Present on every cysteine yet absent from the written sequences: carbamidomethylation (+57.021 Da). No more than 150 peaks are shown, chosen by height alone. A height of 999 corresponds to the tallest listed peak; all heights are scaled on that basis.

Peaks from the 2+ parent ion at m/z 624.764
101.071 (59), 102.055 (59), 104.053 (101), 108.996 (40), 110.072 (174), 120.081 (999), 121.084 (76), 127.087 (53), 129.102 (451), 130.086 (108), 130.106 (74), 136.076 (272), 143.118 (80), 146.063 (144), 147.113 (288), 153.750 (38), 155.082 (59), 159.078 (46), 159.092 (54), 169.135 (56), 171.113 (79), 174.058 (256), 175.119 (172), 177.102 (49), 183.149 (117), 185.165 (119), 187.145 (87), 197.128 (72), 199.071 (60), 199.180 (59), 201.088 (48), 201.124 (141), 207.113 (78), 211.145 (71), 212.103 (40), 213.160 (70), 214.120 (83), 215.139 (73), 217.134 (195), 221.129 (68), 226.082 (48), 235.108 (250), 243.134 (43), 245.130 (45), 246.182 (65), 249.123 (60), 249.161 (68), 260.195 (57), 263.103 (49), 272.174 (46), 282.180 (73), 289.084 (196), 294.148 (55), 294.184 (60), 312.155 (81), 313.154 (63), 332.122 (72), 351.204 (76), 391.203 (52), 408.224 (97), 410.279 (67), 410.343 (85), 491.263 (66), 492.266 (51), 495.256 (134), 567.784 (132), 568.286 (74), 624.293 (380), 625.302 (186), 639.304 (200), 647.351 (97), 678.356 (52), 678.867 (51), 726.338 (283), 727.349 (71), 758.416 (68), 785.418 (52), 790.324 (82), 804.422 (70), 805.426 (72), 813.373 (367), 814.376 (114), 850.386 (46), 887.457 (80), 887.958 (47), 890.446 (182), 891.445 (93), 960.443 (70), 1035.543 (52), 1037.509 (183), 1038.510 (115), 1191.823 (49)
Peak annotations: 120.081 (immonium F), 129.102 (y1-H2O), 813.373 (y9), 147.113 (y1), 726.338 (y8), 174.058 (b1), 639.304 (y7), 289.084 (b2), 146.063 (a1), 495.256 (y5), 814.376 (y9 isotope), 130.086 (y1-NH3), 104.053 (immonium M), 408.224 (y4), 351.204 (y3), 121.084 (immonium F isotope), 130.106 (y1-H2O isotope), 960.443 (y10), 294.184 (y2), 391.203 (y4-NH3)
Leading candidate: (+42.01)-MDFSSGSSGGFK
How sure: 0.99
PTMs: acetylation on the N-terminus; Formula: C53H77N13O20S; Share of listed intensity explained: 40%; Backbone bonds with an ion: 10 of 11; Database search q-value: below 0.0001; Order not shown by the fragments: G6-S7

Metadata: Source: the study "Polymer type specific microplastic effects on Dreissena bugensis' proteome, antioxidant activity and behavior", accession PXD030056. The sample under study is from Dreissena rostriformis bugensis. Conditions of this sample: material: digestive gland. Protease used: trypsin. Source instrument: Q Exactive HF-X.